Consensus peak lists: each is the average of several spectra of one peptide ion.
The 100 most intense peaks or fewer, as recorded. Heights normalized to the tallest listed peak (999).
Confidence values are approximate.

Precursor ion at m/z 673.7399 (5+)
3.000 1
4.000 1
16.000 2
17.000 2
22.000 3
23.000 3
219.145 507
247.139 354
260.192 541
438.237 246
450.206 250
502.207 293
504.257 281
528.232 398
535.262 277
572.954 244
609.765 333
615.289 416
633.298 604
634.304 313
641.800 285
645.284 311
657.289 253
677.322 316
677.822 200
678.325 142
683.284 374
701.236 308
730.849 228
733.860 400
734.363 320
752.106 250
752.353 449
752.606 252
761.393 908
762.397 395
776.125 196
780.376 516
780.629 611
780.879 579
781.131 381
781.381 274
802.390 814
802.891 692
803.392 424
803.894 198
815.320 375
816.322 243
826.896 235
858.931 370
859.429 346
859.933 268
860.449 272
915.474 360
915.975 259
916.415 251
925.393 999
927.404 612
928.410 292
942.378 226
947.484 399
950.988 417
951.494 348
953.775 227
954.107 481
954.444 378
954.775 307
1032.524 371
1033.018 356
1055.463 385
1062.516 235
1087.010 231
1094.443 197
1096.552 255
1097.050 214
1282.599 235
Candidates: {"FVLSAGHGC[+57.0215]MLQYALLHLAGYDSVKEEDLK": "99%"}
Chemical formula: C151H234N38O45S2; Theoretical neutral mass: 3363.6632 Da; Share of listed intensity explained: 54%; Protein: Transketolase, chloroplastic (Q7SIC9); Location: 72-101; Taxon: Zea mays; Stretches of unproven order: F1-V2, L3-L11, G20-Y21, E27-D28, L29-K30
Labelled peaks: y2 = 260.19, y4 = 504.26, y5 = 633.30, y6 = 761.39, y7 = 860.45, y8 = 947.48, y9 = 1062.52, y11 = 1282.60, y11 2+ = 641.80, y12 2+ = 677.32, y13 2+ = 733.86, y14 2+ = 802.39, y14 3+ = 535.26, y15 2+ = 858.93, y15 3+ = 572.95, y16 2+ = 915.47, y17 2+ = 950.99, y18 2+ = 1032.52, y19 2+ = 1096.55, b2 = 247.14, y5-H2O = 615.29, a2 = 219.15, int. KEED = 502.21, y5 M+1 = 634.30, y12 2+ M+1 = 677.82, y12 2+ M+2 = 678.33, y13 2+ M+1 = 734.36, y6 M+1 = 762.40, y14 2+ M+1 = 802.89, y14 2+ M+2 = 803.39, y14 2+ M+3 = 803.89, y15 2+ M+1 = 859.43, y15 2+ M+2 = 859.93, y16 2+ M+1 = 915.98, y17 2+ M+1 = 951.49, y18 2+ M+1 = 1033.02, y19 2+ M+1 = 1097.05

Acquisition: Sample source (organism): Zea mays. How were the ions fragmented? By CID.